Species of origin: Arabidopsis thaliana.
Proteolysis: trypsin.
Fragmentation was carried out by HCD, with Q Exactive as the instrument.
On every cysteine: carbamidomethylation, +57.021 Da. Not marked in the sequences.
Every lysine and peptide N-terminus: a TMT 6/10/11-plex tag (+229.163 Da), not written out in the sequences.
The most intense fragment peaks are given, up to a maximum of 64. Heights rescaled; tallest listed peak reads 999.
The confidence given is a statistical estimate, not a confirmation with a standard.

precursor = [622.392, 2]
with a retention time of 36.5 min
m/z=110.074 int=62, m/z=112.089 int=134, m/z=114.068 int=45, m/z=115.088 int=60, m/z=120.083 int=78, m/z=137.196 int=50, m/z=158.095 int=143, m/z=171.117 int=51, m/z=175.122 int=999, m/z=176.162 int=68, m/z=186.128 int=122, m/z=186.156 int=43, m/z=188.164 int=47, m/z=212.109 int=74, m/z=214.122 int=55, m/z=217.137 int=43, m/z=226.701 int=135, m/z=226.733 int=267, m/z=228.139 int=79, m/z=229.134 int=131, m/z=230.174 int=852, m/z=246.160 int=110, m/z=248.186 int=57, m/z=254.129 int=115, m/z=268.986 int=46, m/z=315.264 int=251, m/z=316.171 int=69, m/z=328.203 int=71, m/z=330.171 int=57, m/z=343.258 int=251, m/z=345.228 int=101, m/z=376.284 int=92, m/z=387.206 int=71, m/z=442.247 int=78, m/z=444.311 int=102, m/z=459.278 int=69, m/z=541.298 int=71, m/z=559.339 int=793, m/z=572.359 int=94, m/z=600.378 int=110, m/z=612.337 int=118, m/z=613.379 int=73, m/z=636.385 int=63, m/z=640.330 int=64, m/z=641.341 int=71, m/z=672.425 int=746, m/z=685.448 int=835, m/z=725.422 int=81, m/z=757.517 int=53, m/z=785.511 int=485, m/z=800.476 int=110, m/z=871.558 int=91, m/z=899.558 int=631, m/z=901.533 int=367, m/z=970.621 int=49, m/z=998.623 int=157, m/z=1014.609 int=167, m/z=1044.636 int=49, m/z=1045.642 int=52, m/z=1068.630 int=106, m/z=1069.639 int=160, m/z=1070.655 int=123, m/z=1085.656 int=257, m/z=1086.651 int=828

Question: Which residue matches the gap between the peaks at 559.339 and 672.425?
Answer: The gap comes to 113.086. The residue that fits is leucine or isoleucine (L/I), residue mass 113.084.

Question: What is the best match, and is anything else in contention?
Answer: LTDLLNVAR
Confidence in the match: confident

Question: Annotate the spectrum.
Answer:
112.089: imm R-NH3
158.095: y1-NH3
171.117: internal VA
175.122: y1
186.128: internal NV-CO
214.122: internal NV
228.139: internal LN
229.134: y2-NH3
230.174: tag ion
246.160: y2
315.264: a1
328.203: y3-NH3
330.171: internal TDL
343.258: b1
345.228: y3
442.247: y4-NH3
444.311: b2
459.278: y4
559.339: b3
572.359: y5
613.379: prec-H2O^2
672.425: b4
685.448: y6
757.517: a5
785.511: b5
800.476: y7
871.558: a6
899.558: b6
901.533: y8
970.621: a7
998.623: b7

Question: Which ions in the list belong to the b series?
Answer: b1, b2, b3, b4, b5, b6 and b7.